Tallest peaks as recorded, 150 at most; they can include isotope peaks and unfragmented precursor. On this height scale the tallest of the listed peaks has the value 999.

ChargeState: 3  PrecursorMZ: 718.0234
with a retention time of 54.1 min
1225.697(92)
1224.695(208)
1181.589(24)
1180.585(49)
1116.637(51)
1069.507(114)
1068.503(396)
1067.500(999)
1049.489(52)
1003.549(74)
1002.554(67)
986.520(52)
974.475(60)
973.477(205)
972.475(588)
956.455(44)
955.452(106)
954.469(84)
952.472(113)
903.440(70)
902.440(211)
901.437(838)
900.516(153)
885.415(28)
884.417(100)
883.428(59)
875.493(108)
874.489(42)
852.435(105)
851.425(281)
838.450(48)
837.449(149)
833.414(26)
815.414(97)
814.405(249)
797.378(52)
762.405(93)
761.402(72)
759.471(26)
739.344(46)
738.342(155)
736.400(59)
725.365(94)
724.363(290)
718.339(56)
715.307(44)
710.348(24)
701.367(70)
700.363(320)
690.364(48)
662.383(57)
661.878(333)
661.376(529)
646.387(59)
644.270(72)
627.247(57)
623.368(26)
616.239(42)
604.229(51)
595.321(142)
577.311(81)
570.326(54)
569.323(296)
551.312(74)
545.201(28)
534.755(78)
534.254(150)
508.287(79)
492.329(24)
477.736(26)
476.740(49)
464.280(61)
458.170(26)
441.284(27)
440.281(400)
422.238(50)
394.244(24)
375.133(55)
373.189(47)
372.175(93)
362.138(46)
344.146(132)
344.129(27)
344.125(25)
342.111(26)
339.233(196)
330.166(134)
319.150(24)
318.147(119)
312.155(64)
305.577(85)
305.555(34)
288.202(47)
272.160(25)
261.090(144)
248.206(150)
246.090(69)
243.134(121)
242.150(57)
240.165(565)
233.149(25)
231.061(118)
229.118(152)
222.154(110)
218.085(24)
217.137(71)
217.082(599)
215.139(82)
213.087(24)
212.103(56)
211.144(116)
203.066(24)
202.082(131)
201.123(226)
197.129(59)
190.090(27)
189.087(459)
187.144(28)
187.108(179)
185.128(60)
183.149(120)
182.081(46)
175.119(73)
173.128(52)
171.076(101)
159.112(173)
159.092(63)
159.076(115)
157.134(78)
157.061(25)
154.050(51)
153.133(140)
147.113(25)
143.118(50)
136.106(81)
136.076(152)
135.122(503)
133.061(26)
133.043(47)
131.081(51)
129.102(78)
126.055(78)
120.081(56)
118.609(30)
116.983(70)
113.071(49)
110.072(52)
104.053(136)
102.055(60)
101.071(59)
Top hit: SELK(+6.02)MEIDDLASNMETVSK(+6.02)
Confidence in the match: confident
Other contenders: -
Formula: C76[13C]12H150N22O35S2 | Backbone bonds with an ion: 17 of 18 | Species: Mus musculus
Fragment matches: 1067.500 is b(9), 901.437 is y(8), 217.082 is b(2), 972.475 is y(9), 240.165 is y(2), 135.122 is y(1)-H2O, 189.087 is a(2), 440.281 is y(4), 1068.503 is b(9) isotope, 700.363 is y(6), 569.323 is y(5), 724.363 is b(6), 814.405 is y(7), 201.123 is int TV, 902.440 is y(8) isotope, 973.477 is y(9) isotope, 339.233 is y(3), 187.108 is int VS, 159.112 is int VS-CO, 229.118 is int ID, 534.254 is b(9)++, 248.206 is int LK(+6.02), 837.449 is b(7), 261.090 is int ME, 595.321 is b(5), 153.133 is y(1), 104.053 is Imm-M, 330.166 is b(3), 344.146 is int IDD, 202.082 is int SN, 243.134 is int EL, 231.061 is int DD, 159.076 is int AS, 1069.507 is b(9) 2nd isotope, 952.472 is b(8), 222.154 is y(2)-H2O, 955.452 is y(9)-NH3, 884.417 is y(8)-NH3, 815.414 is y(7) isotope, 725.365 is b(6) isotope, 954.469 is y(9)-H2O, 215.139 is int EL-CO, 136.106 is y(1)-NH3, 577.311 is b(5)-H2O, 508.287 is int ELK(+6.02)M, 157.134 is int LA-CO, 534.755 is b(9)++ isotope, 551.312 is y(5)-H2O, 701.367 is y(6) isotope, 903.440 is y(8) 2nd isotope, 246.090 is int NM, 312.155 is b(3)-H2O, 464.280 is b(4), 102.055 is Imm-E, 974.475 is y(9) 2nd isotope, 185.128 is int LA, 883.428 is y(8)-H2O, 375.133 is int NME, 570.326 is y(5) isotope, 173.128 is int TV-CO, 1049.489 is b(9)-H2O, 797.378 is y(7)-NH3, 131.081 is int AS-CO, 1180.585 is b(10), 476.740 is b(8)++, 838.450 is b(7) isotope, 362.138 is int MET, 956.455 is y(9)-NH3 isotope, 885.415 is y(8)-NH3 isotope, 344.129 is int MET-H2O, 441.284 is y(4) isotope, 190.090 is a(2) isotope, 477.736 is y(9)-H2O++, 272.160 is int LAS, 1181.589 is b(10) isotope, 203.066 is int DD-CO, 218.085 is b(2) isotope

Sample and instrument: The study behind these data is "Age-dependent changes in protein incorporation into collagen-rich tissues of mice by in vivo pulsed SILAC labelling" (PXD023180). Organism(s): Mus musculus. Experimental condition: treatment: pulsed SILAC heavy lysine diet. The digest was prepared with trypsin. Fragmentation was done with HCD.